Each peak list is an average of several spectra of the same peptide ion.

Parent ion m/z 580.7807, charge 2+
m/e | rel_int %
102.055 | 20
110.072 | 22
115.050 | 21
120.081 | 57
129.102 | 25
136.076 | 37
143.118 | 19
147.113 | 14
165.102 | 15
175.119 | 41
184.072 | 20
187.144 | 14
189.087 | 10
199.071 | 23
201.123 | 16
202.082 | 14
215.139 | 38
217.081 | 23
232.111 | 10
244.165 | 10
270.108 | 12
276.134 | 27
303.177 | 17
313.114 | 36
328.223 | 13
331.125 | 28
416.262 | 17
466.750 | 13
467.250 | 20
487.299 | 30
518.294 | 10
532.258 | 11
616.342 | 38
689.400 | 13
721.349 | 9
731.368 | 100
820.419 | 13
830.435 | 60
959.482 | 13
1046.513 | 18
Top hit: [Carbamyl]-ASEVDEALQR
Chance of being right: 0.99
Modified residues: carbamylation on the N-terminus | Calculated monoisotopic mass: 1159.5469 Da | Share of listed intensity explained: 56% | Bonds covered: 9 of 9 | Organism: Escherichia coli | Residues the ladder does not order: none
Identified fragments:
175.119 → y1
303.177 → y2
416.262 → y3
487.299 → y4
616.342 → y5
731.368 → y6
830.435 → y7
959.482 → y8
1046.513 → y9
115.050 → b1
202.082 → b2
331.125 → b3
184.072 → b2-H2O
313.114 → b3-H2O
189.087 → int. SE-CO
199.071 → int. SE-H2O
217.081 → int. SE
102.055 → imm. E

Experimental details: The material is from Escherichia coli. Frag. method: HCD.